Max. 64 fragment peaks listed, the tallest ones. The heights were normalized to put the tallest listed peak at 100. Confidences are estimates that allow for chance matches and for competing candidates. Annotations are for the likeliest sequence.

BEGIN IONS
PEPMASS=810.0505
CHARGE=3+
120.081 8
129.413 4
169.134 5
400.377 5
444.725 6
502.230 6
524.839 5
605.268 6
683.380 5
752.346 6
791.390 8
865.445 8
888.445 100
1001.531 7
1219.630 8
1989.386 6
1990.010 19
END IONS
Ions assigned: {"F immonium": 120.081, "y8 2+": 444.725, "y7": 791.390, "y8": 888.445, "y9": 1001.531, "y11": 1219.630}
Plausible peptides:
  VDANTM[+15.9949]IVM[+15.9949]DSFALPVEGTETR [0.60]
  something else [0.40]
Neutral mass: 2427.130 Da

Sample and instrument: The study's record names Spodoptera frugiperda and Trichoplusia ni. Recorded for this sample: strain: High Five; material: cells; extract: tryptic peptides, high pH reversed-phase prefractionated; method: MaxQuant Andromeda peak list, HCD FTMS. The proteins had been digested by trypsin. These are deconvoluted peaks, so an ion of higher charge, the precursor included, can appear at its 1+ m/z.